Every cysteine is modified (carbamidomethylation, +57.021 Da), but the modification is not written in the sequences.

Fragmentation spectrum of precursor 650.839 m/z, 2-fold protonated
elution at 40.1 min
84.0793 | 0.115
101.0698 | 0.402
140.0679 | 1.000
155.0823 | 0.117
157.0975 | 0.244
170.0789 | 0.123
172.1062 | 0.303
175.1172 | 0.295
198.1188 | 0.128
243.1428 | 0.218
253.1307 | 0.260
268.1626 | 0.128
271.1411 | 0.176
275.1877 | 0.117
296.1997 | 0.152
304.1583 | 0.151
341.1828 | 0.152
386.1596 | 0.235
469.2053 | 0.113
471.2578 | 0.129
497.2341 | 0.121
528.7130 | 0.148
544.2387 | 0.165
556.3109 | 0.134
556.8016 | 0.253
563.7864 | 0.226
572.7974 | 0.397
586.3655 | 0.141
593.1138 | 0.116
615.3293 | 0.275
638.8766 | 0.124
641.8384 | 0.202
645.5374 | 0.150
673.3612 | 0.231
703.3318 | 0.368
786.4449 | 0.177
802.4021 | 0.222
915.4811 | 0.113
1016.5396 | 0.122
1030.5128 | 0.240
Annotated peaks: {"y_1 +R": 175.1172, "y_5": 586.3655, "y_7 +AE": 786.4449, "y_8 +E": 915.4811, "y_9 +T": 1016.5396, "y_10++ +Q": 572.7974, "b_2 +GV": 157.0975, "y_10-H2O++": 563.7864, "b_5-H2O": 497.2341, "prec-H2O++": 641.8384, "immonium Q": 101.0698}
Best hit: GVQTEAENVVVR
Posterior probability: 90%
Modifications: none
Matched intensity: 29%
Cleavages seen: 6 of 11
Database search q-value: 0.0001
Source protein: Chloromuconate cycloisomerase (HFX_2660, I3R7X8)
Measured neutral mass: 1299.663 Da

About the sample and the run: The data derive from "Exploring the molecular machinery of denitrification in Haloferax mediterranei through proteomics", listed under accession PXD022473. Source species: Haloferax mediterranei ATCC 33500. The sample: strain: R-4 (ATCC 33500); material: membrane fraction (detergent micelles); genotype: wild type; treatment: anaerobic with 50 mM nitrate (denitrifying); time: 6 days anaerobic incubation; medium: 20% salt water with 0.5% yeast extract; extract: Triton X-100 solubilised membrane proteins; method: reversed-phase peptide LC, positive ESI QTOF, Auto MS/MS. Peptides were produced with trypsin as the protease. Peptides were fragmented with CID.